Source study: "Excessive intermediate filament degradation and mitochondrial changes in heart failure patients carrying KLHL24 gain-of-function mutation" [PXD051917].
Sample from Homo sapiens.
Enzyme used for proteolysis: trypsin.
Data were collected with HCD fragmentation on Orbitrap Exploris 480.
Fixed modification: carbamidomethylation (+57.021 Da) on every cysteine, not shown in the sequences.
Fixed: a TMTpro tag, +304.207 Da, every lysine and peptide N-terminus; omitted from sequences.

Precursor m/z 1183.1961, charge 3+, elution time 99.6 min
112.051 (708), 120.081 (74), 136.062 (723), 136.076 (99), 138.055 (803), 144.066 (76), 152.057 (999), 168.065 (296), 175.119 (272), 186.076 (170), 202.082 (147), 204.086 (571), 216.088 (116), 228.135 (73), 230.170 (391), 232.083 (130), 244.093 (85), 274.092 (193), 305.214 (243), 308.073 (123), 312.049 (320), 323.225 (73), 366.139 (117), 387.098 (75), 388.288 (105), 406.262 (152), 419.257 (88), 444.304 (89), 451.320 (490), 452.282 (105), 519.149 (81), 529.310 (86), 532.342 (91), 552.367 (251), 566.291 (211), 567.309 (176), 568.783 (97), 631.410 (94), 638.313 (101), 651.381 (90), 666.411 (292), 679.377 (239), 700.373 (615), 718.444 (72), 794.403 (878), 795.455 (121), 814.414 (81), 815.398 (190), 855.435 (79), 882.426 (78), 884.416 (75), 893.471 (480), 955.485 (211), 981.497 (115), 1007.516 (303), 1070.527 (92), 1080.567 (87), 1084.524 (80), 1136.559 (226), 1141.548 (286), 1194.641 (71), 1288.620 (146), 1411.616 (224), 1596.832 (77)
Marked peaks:
* 451.32 = y(1)+
* 552.37 = y(2)+
* 666.41 = y(3)+
* 795.46 = y(4)+
* 955.49 = y(5)+
* 1084.52 = y(6)+
* 1141.55 = y(7)+
* 1288.62 = y(8)+
* 406.26 = b(1)+
* 566.29 = b(2)+
* 679.38 = b(3)+
* 794.40 = b(4)+
* 893.47 = b(5)+
* 1007.52 = b(6)+
* 1136.56 = b(7)+
* 1411.62 = b(9)+
* 651.38 = a(3)+
* 519.15 = internal-NECD
* 120.08 = imm. F
* 305.21 = whole tag
Top hit: TCIDVNECDLNSNICM(+15.99)FGECENTK (0.99)
Modified residues: oxidation on M16
Molecular formula: C131[13C]14H233N35[15N]4O53S5
Monoisotopic mass: 3546.5691 Da
Mass error: -0.7 ppm
Measured neutral mass: 3546.566 Da
Order not shown by the fragments: C8-D9, L10-M16